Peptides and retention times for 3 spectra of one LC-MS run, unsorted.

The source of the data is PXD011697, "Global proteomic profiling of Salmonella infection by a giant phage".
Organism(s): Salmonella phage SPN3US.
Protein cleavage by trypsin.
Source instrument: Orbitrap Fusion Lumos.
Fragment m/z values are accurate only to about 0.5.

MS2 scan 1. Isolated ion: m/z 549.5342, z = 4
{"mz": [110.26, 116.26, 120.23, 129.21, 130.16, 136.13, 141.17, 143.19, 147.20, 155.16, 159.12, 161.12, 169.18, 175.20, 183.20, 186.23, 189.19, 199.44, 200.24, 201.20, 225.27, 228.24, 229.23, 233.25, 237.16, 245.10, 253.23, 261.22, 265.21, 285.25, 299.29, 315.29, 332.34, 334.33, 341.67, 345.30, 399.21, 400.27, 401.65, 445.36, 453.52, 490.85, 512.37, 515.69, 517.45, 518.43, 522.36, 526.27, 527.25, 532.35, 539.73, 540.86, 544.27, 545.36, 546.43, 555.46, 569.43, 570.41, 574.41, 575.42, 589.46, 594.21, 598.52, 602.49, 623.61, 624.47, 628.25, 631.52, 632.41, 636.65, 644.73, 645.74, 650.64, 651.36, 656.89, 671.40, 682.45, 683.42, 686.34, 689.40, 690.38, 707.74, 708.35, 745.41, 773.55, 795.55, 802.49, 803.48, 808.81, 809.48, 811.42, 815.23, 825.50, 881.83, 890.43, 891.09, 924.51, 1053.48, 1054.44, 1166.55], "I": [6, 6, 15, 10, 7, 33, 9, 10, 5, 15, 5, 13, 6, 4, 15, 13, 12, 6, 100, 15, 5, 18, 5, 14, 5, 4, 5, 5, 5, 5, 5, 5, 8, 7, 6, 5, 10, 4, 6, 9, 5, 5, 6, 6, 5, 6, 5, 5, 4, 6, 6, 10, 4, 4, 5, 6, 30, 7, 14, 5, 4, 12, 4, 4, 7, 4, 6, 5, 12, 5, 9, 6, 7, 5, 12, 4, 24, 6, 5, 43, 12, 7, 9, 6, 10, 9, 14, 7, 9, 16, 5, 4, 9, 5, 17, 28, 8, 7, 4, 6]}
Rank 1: NISTYAMHFTNLLDELK[Carbamidomethyl]K (prob. 0.90)
Annotation: {"200.24": "a2+", "689.40": "y5+", "136.13": "Imm-Y", "228.24": "b2+", "890.43": "y14++ or a8+", "120.23": "Imm-F", "802.49": "y6+", "574.41": "y4+", "690.38": "y5+ iso1", "594.21": "y14+++", "656.89": "y16+++", "773.55": "y12++", "129.21": "y1-H2O+", "399.21": "b4-NH3+", "808.81": "y13++", "708.35": "y11++", "445.36": "y3+", "332.34": "y2+", "803.48": "y6+ iso1", "1166.55": "b10+", "147.20": "y1+", "811.42": "b14++", "575.42": "y4+ iso1", "671.40": "y5-H2O+"}
RT: 92.4 min

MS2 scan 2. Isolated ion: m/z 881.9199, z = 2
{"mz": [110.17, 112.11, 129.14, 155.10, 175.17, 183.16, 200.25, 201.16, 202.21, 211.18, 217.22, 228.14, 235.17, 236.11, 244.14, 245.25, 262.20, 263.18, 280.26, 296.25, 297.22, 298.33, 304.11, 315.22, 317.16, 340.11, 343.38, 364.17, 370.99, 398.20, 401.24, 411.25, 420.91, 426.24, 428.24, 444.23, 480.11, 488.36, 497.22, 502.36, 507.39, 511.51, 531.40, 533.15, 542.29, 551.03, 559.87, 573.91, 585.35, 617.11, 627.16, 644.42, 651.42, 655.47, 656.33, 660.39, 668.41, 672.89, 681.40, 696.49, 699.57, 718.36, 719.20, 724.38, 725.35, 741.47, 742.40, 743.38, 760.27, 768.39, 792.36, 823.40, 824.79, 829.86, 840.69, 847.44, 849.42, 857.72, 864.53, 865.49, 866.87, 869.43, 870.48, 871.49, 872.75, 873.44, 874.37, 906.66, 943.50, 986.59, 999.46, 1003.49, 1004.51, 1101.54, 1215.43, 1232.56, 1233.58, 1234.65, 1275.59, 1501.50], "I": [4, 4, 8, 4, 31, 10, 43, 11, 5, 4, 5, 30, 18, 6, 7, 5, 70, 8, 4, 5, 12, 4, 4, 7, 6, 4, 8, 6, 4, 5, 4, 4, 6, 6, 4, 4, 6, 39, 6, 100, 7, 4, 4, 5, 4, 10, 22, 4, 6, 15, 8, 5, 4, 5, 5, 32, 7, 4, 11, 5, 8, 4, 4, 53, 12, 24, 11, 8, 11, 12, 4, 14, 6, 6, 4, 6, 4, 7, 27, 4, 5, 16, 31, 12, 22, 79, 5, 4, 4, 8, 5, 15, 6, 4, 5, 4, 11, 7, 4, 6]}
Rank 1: NLSESNDYVPRPESR (prob. 0.99)
Annotation: {"502.36": "y8++", "262.20": "y2+", "200.25": "a2+", "488.36": "y4+", "660.39": "y11++", "175.17": "y1+", "228.14": "b2+", "741.47": "y6+", "559.87": "y9++", "872.75": "parent-H2O++", "617.11": "y10++", "1003.49": "y8+", "823.40": "y7-NH3+", "297.22": "b3-H2O+", "768.39": "y13++", "742.40": "y6+ iso1", "760.27": "b7+", "551.03": "y9-H2O++", "986.59": "y8-NH3+", "244.14": "y2-H2O+", "315.22": "b3+", "420.91": "y7++", "426.24": "b4-H2O+", "644.42": "y5+", "1232.56": "y10+", "1275.59": "b11+", "211.18": "b2-NH3+", "444.23": "b4+", "531.40": "b5+"}
RT: 43.5 min

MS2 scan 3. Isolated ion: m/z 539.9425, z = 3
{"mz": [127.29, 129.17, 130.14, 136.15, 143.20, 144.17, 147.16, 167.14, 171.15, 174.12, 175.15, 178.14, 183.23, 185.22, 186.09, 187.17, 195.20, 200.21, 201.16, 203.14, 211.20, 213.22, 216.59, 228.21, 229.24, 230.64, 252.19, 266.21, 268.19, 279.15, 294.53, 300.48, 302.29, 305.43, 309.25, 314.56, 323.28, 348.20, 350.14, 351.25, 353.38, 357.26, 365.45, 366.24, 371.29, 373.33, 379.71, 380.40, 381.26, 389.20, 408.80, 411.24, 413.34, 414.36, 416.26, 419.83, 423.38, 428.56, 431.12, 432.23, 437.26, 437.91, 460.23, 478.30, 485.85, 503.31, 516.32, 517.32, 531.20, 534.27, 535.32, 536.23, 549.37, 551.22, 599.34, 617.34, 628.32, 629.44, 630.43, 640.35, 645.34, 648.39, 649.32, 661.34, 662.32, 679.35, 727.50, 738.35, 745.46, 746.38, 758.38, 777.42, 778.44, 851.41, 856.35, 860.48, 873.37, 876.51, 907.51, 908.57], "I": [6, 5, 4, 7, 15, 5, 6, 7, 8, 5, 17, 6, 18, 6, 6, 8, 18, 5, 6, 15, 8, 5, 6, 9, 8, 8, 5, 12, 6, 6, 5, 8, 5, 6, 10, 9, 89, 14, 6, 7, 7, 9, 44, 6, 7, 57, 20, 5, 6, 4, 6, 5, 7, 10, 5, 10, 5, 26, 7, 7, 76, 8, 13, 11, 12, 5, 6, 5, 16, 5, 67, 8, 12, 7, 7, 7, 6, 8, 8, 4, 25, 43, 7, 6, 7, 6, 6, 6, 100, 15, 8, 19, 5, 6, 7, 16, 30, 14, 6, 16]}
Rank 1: GHQHANLDPLGLW[Dioxidation]K (prob. 0.90)
Annotation: {"745.46": "y6+", "323.28": "b6++ or b3+", "437.26": "b8++", "535.32": "y4+", "373.33": "y6++", "648.39": "y5+", "873.37": "b8+", "645.34": "b6+", "379.71": "b7++", "183.23": "y2++", "195.20": "b2+", "860.48": "y7+", "531.20": "b5+", "746.38": "y6+ iso1", "348.20": "y2-NH3+", "460.23": "b4+", "485.85": "b9++", "266.21": "b5++", "478.30": "y3+", "630.43": "y5-H2O+", "230.64": "b4++", "758.38": "b7+", "536.23": "y4+ iso1", "649.32": "y5+ iso1", "167.14": "a2+", "147.16": "y1+", "628.32": "b6-NH3+", "129.17": "y1-H2O+"}
RT: 68.2 min